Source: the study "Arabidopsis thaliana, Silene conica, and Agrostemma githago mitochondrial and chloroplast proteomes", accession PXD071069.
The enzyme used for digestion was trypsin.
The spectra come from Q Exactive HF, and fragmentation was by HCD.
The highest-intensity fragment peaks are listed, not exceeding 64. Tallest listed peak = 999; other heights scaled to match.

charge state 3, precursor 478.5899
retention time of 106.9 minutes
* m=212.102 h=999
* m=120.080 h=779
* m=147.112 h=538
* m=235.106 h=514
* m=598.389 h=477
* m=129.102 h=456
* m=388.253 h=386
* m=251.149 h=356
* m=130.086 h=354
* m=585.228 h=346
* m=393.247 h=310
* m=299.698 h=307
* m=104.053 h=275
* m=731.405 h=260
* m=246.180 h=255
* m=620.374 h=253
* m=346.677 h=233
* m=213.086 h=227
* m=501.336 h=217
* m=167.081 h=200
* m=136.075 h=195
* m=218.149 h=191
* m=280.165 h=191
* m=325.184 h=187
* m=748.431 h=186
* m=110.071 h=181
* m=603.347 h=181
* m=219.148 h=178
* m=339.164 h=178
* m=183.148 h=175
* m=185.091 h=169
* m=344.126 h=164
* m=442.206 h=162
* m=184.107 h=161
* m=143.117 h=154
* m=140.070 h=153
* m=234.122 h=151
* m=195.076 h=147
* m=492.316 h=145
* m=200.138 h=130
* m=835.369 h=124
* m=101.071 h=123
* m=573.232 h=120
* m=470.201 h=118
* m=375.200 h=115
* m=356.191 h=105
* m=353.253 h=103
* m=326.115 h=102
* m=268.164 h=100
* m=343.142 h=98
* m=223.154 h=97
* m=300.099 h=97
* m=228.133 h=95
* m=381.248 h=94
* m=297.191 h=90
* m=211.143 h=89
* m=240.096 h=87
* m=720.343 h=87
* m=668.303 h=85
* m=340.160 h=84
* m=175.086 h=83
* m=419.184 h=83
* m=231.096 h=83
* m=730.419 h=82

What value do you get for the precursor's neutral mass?
Result 1432.748 Da; calc: (m/z − 1.00728) × 3.

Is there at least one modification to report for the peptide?
None to report.

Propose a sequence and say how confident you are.
ETMPNIQQVFVK, very likely

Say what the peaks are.
120.080 (F immonium), 147.112 (y1), 129.102 (y1-H2O), 130.086 (y1-NH3), 393.247 (y3), 104.053 (M immonium), 731.405 (y6-NH3), 246.180 (y2), 620.374 (y5), 213.086 (b2-H2O), 325.184 (internal-PNI), 748.431 (y6), 603.347 (y5-NH3), 344.126 (b3-H2O), 492.316 (y4), 101.071 (Q immonium), 573.232 (b5), 375.200 (internal-QVF), 356.191 (internal-NIQ), 343.142 (internal-MPN), 668.303 (b6-H2O), 231.096 (b2)

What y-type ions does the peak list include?
y1, y2, y3, y4, y5 and y6.